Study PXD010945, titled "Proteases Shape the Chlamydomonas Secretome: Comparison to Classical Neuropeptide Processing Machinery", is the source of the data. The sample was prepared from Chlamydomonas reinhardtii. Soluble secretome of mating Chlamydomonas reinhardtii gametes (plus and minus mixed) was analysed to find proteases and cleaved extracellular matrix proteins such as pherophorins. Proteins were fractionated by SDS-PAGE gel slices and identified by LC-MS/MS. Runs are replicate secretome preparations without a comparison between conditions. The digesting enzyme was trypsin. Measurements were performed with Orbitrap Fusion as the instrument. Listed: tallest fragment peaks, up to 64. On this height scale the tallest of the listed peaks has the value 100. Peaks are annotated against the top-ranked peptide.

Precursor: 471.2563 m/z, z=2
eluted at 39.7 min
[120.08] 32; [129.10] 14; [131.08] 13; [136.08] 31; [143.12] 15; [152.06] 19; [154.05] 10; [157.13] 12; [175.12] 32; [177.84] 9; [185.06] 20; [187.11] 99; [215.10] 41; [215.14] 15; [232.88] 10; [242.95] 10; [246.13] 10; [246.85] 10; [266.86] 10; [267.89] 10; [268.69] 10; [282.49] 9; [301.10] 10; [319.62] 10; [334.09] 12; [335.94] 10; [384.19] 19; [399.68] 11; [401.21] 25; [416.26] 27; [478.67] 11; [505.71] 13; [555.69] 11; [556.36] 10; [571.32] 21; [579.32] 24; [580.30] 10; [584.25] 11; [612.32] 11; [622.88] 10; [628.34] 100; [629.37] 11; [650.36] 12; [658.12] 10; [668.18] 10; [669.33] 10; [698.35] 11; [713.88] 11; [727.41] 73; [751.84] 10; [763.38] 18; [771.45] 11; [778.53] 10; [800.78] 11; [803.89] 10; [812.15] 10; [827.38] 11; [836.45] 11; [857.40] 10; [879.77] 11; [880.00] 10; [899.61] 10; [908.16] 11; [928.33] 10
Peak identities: 175.12 [y1], 187.11 [a2], 215.10 [b2], 384.19 [y3-NH3], 401.21 [y3], 571.32 [y5], 628.34 [y6], 727.41 [y7]
Best match: DVVGVAPER
Probability correct: 99%
Chemical formula: C40H68N12O14
Error: +0.3 ppm
Intensity explained: 37%
Bonds covered: 5 of 8
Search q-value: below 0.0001
Protein's organism: Chlamydomonas reinhardtii
Neutral mass: 940.498 Da